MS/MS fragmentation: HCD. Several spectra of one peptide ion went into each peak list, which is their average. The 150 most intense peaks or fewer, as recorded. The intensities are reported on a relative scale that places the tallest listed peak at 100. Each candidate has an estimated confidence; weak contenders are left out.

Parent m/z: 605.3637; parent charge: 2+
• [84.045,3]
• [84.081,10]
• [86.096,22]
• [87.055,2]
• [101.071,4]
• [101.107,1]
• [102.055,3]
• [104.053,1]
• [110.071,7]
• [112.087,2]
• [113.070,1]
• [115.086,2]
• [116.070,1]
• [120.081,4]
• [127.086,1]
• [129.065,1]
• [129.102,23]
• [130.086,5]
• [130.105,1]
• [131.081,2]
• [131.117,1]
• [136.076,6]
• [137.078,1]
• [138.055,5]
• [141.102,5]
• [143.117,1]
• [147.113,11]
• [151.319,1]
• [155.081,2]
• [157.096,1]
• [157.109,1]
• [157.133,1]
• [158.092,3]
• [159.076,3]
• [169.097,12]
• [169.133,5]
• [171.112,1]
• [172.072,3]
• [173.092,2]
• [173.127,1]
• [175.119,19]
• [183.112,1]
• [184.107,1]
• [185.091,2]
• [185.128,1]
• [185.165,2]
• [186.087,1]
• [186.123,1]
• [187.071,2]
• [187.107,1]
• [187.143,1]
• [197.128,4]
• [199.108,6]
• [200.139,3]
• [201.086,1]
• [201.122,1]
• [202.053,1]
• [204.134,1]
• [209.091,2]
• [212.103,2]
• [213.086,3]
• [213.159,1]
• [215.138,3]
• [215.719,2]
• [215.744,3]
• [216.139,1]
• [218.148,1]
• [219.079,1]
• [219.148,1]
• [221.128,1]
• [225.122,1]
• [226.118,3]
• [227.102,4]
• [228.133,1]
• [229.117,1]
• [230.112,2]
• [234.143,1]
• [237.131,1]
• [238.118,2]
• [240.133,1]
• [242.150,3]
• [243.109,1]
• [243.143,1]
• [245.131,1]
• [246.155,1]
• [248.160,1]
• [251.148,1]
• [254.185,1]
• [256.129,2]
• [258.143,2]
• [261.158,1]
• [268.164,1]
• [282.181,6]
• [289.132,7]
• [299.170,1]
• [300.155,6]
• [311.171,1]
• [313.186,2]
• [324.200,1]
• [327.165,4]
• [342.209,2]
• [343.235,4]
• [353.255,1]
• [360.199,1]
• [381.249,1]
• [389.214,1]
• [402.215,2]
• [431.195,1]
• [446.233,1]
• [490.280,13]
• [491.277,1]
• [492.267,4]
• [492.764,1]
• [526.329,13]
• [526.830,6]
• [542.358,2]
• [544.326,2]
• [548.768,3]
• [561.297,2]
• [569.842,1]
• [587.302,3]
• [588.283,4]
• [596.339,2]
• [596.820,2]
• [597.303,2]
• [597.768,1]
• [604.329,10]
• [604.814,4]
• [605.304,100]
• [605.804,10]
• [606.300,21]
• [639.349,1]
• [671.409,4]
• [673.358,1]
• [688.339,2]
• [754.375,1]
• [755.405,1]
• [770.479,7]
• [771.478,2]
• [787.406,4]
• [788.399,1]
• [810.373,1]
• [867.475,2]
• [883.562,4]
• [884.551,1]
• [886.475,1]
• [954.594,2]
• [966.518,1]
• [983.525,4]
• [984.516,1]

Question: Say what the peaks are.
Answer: y1 (147.113) | y3 (343.235) | y5 (542.358) | y6 (671.409) | y7 (770.479) | y8 (883.562) | y9 (954.594) | y10^2 (526.329) | y11^2 (569.842) | b2 (159.076) | b3 (256.129) | b4 (327.165) | y1-18 (129.102) | y1-17 (130.086) | b3-18 (238.118) | a2 (131.081) | a3 (228.133) | a4 (299.170) | int(PAI) (282.181) | int(VEA) (300.155) | int(PAIV) (381.249) | Imm-E-18 (84.045) | Imm-K-17 (84.081) | Imm-L/I (86.096) | Imm-K (101.107) | Imm-E (102.055) | y1-18+i (130.105) | y10^2+i (526.830) | y7+i (771.478) | y8+i (884.551)

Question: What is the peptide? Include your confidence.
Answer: ASPAIVEAKPVK, very high, 99%

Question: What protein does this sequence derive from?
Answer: Negative modulator of initiation of replication (seqA, P0AFY8), residues 52 to 63.

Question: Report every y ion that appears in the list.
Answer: y1, y3, y5, y6, y7, y8, y9, y10 and y11.

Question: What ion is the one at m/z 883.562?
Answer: m/z 883.562 = y8; the last 8 residues (IVEAKPVK), charge 1+.